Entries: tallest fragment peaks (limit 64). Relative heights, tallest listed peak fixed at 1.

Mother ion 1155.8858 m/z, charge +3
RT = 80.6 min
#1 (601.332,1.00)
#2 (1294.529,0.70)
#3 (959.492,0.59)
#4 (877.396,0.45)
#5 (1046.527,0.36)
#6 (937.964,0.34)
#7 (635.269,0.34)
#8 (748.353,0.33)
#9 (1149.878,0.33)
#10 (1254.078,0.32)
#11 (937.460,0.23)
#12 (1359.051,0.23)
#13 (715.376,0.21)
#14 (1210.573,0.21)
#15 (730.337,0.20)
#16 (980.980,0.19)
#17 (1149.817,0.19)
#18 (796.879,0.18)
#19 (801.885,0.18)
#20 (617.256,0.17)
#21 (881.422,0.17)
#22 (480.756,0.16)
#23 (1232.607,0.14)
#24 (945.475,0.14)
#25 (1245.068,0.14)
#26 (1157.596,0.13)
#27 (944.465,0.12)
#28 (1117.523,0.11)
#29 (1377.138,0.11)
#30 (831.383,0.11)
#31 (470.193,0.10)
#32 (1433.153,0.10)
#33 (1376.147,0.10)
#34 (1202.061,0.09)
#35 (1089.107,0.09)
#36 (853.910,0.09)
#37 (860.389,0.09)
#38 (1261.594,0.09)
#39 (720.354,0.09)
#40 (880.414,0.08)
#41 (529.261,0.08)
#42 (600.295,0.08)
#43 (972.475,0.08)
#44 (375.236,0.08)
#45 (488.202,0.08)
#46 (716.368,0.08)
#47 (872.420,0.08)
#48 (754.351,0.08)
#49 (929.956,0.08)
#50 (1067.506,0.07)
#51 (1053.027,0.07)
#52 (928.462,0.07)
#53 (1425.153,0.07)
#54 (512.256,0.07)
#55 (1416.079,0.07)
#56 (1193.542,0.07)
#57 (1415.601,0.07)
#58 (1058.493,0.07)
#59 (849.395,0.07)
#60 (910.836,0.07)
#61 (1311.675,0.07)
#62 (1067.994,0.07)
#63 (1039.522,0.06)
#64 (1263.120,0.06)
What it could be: {"KVDADGSGSITSNELQSALSN[+0.9840]GTWSPFNPETVR": "leaning"}
Observed mass: 3464.636 Da
Ions assigned:
#1 (601.332,1.00) [y5]
#2 (1294.529,0.70) [?]
#3 (959.492,0.59) [y8]
#4 (877.396,0.45) [?]
#5 (1046.527,0.36) [y9]
#6 (937.964,0.34) [b19++ isotope]
#7 (635.269,0.34) [?]
#8 (748.353,0.33) [?]
#9 (1149.878,0.33) [precursor-H2O+++]
#10 (1254.078,0.32) [b25++]
#11 (937.460,0.23) [b19++]
#12 (1359.051,0.23) [?]
#13 (715.376,0.21) [y6]
#14 (1210.573,0.21) [b24++]
#15 (730.337,0.20) [b8]
#16 (980.980,0.19) [b20++]
#17 (1149.817,0.19) [?]
#18 (796.879,0.18) [y14++]
#19 (801.885,0.18) [b16++]
#20 (617.256,0.17) [?]
#21 (881.422,0.17) [?]
#22 (480.756,0.16) [?]
#23 (1232.607,0.14) [y10]
#24 (945.475,0.14) [?]
#25 (1245.068,0.14) [b25-H2O++]
#26 (1157.596,0.13) [?]
#27 (944.465,0.12) [?]
#28 (1117.523,0.11) [b23++]
#29 (1377.138,0.11) [?]
#30 (831.383,0.11) [?]
#31 (470.193,0.10) [?]
#32 (1433.153,0.10) [b28++]
#33 (1376.147,0.10) [b27++]
#34 (1202.061,0.09) [b24-NH3++]
#35 (1089.107,0.09) [?]
#36 (853.910,0.09) [?]
#37 (860.389,0.09) [?]
#38 (1261.594,0.09) [?]
#39 (720.354,0.09) [?]
#40 (880.414,0.08) [y16-NH3++]
#41 (529.261,0.08) [b5]
#42 (600.295,0.08) [?]
#43 (972.475,0.08) [b20-NH3++]
#44 (375.236,0.08) [y3]
#45 (488.202,0.08) [?]
#46 (716.368,0.08) [?]
#47 (872.420,0.08) [?]
#48 (754.351,0.08) [?]
#49 (929.956,0.08) [?]
#50 (1067.506,0.07) [?]
#51 (1053.027,0.07) [y19++]
#52 (928.462,0.07) [b19-H2O++]
#53 (1425.153,0.07) [?]
#54 (512.256,0.07) [?]
#55 (1416.079,0.07) [?]
#56 (1193.542,0.07) [?]
#57 (1415.601,0.07) [?]
#58 (1058.493,0.07) [b22-NH3++]
#59 (849.395,0.07) [?]
#60 (910.836,0.07) [?]
#61 (1311.675,0.07) [?]
#62 (1067.994,0.07) [?]
#63 (1039.522,0.06) [?]
#64 (1263.120,0.06) [?]

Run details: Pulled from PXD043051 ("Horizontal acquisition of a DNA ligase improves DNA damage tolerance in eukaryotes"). Sample species: Adineta vaga. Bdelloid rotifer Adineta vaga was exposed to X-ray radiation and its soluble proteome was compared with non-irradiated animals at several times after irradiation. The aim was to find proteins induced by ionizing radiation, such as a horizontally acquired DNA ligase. Sample details: material: whole animal soluble protein extract. Protein cleavage by trypsin. Instrument for these spectra: timsTOF Pro.